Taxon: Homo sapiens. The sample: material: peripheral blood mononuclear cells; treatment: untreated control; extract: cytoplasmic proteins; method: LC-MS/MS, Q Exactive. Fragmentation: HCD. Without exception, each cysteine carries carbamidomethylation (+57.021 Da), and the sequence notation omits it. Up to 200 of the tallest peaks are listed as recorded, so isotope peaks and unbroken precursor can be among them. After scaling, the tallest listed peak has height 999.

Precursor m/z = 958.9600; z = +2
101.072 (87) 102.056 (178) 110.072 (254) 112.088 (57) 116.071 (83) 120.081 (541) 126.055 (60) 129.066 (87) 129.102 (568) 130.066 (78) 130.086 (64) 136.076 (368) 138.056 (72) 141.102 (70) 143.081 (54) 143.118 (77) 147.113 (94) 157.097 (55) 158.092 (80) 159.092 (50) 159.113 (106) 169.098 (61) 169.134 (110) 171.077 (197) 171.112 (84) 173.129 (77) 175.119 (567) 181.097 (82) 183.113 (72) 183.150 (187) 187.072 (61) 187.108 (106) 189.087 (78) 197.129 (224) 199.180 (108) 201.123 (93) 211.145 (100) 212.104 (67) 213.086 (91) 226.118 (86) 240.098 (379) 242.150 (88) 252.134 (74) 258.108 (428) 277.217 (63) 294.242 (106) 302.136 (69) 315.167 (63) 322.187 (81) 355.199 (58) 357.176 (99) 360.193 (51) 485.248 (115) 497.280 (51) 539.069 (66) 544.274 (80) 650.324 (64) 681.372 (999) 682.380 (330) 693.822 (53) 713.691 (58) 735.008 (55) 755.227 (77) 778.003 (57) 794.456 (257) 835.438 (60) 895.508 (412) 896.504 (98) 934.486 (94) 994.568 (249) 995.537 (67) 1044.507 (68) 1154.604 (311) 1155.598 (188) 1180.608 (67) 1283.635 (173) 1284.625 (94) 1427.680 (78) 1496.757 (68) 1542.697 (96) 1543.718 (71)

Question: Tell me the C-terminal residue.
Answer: Arginine, written R.

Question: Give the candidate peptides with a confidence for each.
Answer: STSVDGSECVTLPVYFR - confident, 99%

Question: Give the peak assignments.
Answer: {"102.056": "imm. E", "112.088": "imm. R-NH3", "120.081": "imm. F", "136.076": "imm. Y", "158.092": "y1-NH3", "159.113": "int SV-CO", "169.098": "int SV-H2O", "169.134": "int PV-CO", "171.077": "b2-H2O", "173.129": "int VT-CO", "175.119": "y1", "183.113": "int VT-H2O", "183.150": "int LP-CO", "187.108": "int SV", "189.087": "b2", "197.129": "int PV", "201.123": "int VT", "211.145": "int LP", "258.108": "b3-H2O", "302.136": "int SVD", "322.187": "y2", "357.176": "b4-H2O", "360.193": "int PVY", "485.248": "y3", "681.372": "y5", "682.380": "y5 isotope", "794.456": "y6", "895.508": "y7", "896.504": "y7 isotope", "994.568": "y8", "1154.604": "y9", "1155.598": "y9 isotope", "1283.635": "y10", "1427.680": "y12", "1542.697": "y13"}

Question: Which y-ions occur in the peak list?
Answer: y1, y2, y3, y5, y6, y7, y8, y9, y10, y12 and y13.

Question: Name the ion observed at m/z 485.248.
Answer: That's y3 at m/z 485.248, in other words the last 3 residues (YFR), charge 1+.

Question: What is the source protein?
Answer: Ubiquitin carboxyl-terminal hydrolase 4 (USP4, Q13107), residues 569 to 585.

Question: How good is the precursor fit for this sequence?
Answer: Theory gives m/z 958.9566; the error is then +3.6 ppm.